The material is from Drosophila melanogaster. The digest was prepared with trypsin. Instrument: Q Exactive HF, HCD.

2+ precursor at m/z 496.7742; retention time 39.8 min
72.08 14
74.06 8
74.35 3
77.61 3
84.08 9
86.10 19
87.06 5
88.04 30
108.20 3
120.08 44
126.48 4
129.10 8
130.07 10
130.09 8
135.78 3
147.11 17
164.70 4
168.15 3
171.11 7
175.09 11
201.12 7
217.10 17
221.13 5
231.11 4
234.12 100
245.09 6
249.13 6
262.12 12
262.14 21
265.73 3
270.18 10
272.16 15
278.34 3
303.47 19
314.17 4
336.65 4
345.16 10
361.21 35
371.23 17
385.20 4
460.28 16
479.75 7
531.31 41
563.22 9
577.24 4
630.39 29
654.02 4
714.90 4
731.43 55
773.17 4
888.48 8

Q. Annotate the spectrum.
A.
| m/z | ion |
|---|---|
| 147.11 | y1+ +K |
| 361.21 | y3+ +VD |
| 460.28 | y4+ +V |
| 531.31 | y5+ +A |
| 630.39 | y6+ +V |
| 731.43 | y7+ +T |
| 262.12 | b2+ +NF |
| 129.10 | y1-H2O+ |
| 130.09 | y1-NH3+ |
| 245.09 | b2-NH3+ |
| 345.16 | b3-H2O+ |
| 87.06 | a1+ |
| 234.12 | a2+ |
| 171.11 | int. VA |
| 201.12 | int. TV |
| 221.13 | int. FT-CO |
| 231.11 | int. FT-H2O |
| 249.13 | int. FT |
| 270.18 | int. VAV |
| 272.16 | int. TVA |
| 314.17 | int. VVD |
| 371.23 | int. TVAV |
| 72.08 | imm V |
| 74.06 | imm T |
| 84.08 | imm K-NH3 |
| 88.04 | imm D |
| 120.08 | imm F |

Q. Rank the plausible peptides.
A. NFTVAVVDK, 0.99

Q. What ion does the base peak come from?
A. mz=234.12; ion=a2+; description=the first 2 residues (NF), charge 1+, minus CO

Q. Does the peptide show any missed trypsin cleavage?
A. No, none.